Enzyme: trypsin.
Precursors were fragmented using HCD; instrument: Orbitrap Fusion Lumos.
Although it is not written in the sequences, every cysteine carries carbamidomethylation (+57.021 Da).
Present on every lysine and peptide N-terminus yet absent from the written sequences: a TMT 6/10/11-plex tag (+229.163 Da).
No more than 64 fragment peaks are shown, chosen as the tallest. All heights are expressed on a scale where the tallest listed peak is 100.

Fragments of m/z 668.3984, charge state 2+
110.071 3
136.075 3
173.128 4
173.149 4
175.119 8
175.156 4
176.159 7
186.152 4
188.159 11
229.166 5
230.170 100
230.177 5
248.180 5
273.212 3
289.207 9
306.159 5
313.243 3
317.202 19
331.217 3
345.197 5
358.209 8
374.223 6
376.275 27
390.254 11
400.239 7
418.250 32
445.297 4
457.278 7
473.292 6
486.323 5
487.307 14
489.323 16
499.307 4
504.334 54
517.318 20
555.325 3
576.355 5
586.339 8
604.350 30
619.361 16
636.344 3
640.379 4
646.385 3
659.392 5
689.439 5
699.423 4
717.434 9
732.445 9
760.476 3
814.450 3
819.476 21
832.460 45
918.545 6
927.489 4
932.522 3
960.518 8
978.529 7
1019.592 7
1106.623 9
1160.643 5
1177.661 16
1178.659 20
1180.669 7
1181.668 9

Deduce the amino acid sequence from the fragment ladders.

For the precursor at m/z 668.3984 in charge state 2+, the neutral mass is 1334.782 Da.

Start at 19.018 (water plus a proton) and follow the y series from the C-terminus:
y1 376.275: +357.257 = K(+229.16)
y2 504.334: +128.059 = Q
y3 619.361: +115.027 = D
y4 732.445: +113.084 = L/I
y5 819.476: +87.031 = S
y6 918.545: +99.069 = V
y7 1019.592: +101.047 = T
Gap between the last y ion and the whole peptide (MH+): 316.20 = S with the terminal +229.16

b ladder, starting at 1.007 for a proton, read from the N-terminus:
b1 317.202: +316.195 = S with the terminal +229.16
b2 418.250: +101.048 = T
b3 517.318: +99.068 = V
b4 604.350: +87.032 = S
b5 717.434: +113.084 = L/I
b6 832.460: +115.026 = D
b7 960.518: +128.058 = Q
From the last b ion up to MH+ less water: 357.26 = K(+229.16)

Peptide match STVSLDQK; calc. mass 1334.781 Da. Telling L from I takes more than these masses.

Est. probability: 99%
Fragment ions: y1 at 376.28 | y2 at 504.33 | y3 at 619.36 | y4 at 732.45 | y5 at 819.48 | y6 at 918.55 | y7 at 1019.59 | b1 at 317.20 | b2 at 418.25 | b3 at 517.32 | b4 at 604.35 | b5 at 717.43 | b6 at 832.46 | b7 at 960.52 | y2-H2O at 486.32 | y2-NH3 at 487.31 | y4-NH3++ at 358.21 | b2-H2O at 400.24 | b3-H2O at 499.31 | b4-H2O at 586.34 | b5-H2O at 699.42 | b6-H2O at 814.45 | a1 at 289.21 | a2 at 390.25 | a3 at 489.32 | a4 at 576.36 | a5 at 689.44 | a7 at 932.52 | parent-H2O++ at 659.39 | tag ion at 230.17